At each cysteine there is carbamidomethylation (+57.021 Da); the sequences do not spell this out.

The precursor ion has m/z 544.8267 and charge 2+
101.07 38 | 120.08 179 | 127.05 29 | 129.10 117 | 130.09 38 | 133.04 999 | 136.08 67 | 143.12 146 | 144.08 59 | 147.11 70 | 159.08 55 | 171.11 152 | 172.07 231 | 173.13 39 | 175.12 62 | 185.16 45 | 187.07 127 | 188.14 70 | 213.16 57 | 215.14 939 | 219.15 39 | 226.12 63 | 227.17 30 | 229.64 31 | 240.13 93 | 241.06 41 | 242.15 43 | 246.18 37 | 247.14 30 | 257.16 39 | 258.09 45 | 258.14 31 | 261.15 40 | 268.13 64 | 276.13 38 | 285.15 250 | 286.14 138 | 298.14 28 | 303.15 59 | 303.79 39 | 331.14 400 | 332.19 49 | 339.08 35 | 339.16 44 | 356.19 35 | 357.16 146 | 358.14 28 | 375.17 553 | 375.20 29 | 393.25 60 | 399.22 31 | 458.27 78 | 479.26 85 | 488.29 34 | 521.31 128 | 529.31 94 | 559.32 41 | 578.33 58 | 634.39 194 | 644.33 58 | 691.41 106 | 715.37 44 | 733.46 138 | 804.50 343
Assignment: NGLAVLGAFVK
Match confidence: 99%
Modifications: none; Monoisotopic mass: 1087.6390 Da; Mass error: -0.1 ppm; Bonds covered: 8 of 10; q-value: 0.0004; From protein: Carbonic anhydrase (LOC116299355, A0A6P8I9F7); Location: 175-185; Precursor neutral mass: 1087.639 Da; Order not shown by the fragments: N1-G2, G7-A8
Matched peaks: y1 (147.11), y2 (246.18), y3 (393.25), y5 (521.31), y5 2+ (261.15), y6 (634.39), y7 (733.46), y8 (804.50), b2 (172.07), b3 (285.15), b4 (356.19), y1-H2O (129.10), y1-NH3 (130.09), b3-NH3 (268.13), b4-NH3 (339.16), a2 (144.08), a3 (257.16), internal-GLA (242.15), internal-GAF (276.13), immonium F (120.08)
Another precursor seems to contribute: DAVLLVFANK [z=2] - b2 (187.07), b3 (286.14), y3 (332.19), b4 (399.22), y4 (479.26), y5 (578.33), y6 (691.41)

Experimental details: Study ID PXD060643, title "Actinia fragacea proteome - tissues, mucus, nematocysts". The specimen is from Actinia fragacea. Enzymatic digestion was performed using trypsin. Acquisition instrument: Q Exactive HF.